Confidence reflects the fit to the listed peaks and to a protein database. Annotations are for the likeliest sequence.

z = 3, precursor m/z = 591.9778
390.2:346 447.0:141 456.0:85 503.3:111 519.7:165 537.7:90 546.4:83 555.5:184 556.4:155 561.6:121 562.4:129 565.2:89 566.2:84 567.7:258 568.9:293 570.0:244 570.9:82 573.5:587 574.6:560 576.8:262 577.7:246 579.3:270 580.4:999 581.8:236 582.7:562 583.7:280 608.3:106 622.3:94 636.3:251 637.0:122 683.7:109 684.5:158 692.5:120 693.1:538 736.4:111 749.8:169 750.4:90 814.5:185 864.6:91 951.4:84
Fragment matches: 622.3 (y5), 736.4 (y6 +N), 864.6 (y7 +Q), 951.4 (y8 +S), 683.7 (y12²⁺), 608.3 (b6), 456.0 (b9²⁺ +SQS), 519.7 (b10²⁺ +Q), 576.8 (b11²⁺ +N)
Putative peptide: HISAAQSQSQNLINEK[+6.0201]
Reliability: leaning, 65%

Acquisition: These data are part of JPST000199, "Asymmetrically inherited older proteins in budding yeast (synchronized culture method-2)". Derived from Saccharomyces cerevisiae. The study seeks yeast proteins whose older copies are preferentially retained by mother cells at division, which may contribute to replicative aging. Virgin G1 cells were grown through one synchronized cycle while newly synthesized proteins were labelled with stable-isotope amino acids; mother and daughter cells were then separated and their proteomes analysed in three datasets, each fractionated. Sample details: run type: fraction series; material: daughter cells; time: one synchronized cell cycle from virgin G1 cells; fraction: 13. Proteolytic enzyme: trypsin. The peptides were measured on LTQ Orbitrap. MS2 resolution: low (0.5 m/z tolerance).